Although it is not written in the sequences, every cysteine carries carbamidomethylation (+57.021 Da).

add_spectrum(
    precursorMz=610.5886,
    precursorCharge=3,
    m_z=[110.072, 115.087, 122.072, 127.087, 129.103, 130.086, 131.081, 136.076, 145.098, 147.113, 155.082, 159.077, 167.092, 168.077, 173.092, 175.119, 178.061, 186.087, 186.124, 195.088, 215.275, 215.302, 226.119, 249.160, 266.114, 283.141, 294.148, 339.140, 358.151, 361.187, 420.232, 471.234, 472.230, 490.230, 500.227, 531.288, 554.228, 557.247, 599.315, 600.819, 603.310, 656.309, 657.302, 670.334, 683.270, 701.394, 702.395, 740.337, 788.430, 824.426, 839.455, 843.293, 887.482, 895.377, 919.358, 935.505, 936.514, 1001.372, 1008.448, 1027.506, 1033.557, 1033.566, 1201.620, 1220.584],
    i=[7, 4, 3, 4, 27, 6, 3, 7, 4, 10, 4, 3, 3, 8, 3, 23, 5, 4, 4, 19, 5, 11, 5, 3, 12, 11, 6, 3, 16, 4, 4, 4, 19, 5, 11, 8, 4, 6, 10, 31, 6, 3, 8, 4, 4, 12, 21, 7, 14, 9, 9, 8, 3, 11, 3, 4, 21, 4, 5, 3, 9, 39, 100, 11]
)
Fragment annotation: y1 +K = 147.11 | y2 +M[Oxidation] = 294.15 | y4 +EM = 554.23 | y5 +E = 683.27 | y6 +C = 843.29 | y8 +GT = 1001.37 | b2 +GH = 195.09 | b3 +Y = 358.15 | b4 +L = 471.23 | b6 +N[Deamidated]A = 657.30 | y1-H2O = 129.10 | y1-NH3 = 130.09 | y3-CH4SO = 361.19 | y4-CH4SO = 490.23 | b7-H2O = 740.34 | a2 = 167.09 | immonium H = 110.07 | immonium Y = 136.08
Candidates:
- GHYLN[Deamidated]ATAGTCEEMM[Oxidation]K | good, 90%
- GHYLN[Deamidated]ATAGTCEEM[Oxidation]MK | speculative, 5%
Localization is not certain.
Modifications: deamidation on N5 and oxidation on M15 | Theoretical neutral mass: 1828.7430 Da | Explained intensity: 23% | Cleavages seen: 10 of 15 | Precursor neutral mass: 1828.744 Da

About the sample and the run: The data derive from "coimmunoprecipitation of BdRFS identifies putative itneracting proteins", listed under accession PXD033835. The sample was taken from Brachypodium distachyon. Experimental condition: material: leaf; health: healthy; extract: co-immunoprecipitation eluate, in-gel trypsin digest. For digestion, trypsin was used. MS/MS acquired on Q Exactive HF. Fragment peaks have been charge-reduced to 1+ wherever their charge could be determined.